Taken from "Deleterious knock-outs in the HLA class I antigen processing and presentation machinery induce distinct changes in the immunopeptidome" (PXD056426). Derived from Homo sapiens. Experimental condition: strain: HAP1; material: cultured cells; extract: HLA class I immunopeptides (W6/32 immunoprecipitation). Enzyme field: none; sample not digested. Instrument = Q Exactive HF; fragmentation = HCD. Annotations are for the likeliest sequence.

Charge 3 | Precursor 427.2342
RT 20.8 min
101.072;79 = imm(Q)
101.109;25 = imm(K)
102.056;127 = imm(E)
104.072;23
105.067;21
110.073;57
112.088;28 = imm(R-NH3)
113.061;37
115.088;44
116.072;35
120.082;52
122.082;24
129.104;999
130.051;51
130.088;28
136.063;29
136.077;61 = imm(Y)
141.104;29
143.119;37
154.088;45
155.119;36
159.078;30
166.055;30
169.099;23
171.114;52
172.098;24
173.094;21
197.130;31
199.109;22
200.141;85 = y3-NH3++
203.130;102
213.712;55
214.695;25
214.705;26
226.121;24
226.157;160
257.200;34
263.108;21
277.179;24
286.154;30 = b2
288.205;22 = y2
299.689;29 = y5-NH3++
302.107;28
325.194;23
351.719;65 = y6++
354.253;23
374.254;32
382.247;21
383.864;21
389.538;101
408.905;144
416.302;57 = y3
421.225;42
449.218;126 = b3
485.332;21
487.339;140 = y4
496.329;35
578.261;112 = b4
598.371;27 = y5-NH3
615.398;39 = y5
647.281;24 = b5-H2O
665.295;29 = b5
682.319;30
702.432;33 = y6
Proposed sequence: REYESQAKRL, confident, 99%
Modified residues: none
Molecular formula: C54H90N18O18
Monoisotopic mass: 1278.6680 Da
Error: +9.9 ppm
Backbone bonds with an ion: 7 of 9
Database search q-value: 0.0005
Observed mass: 1278.681 Da
Order not fixed by the main ion series: R1-E2, R9-L10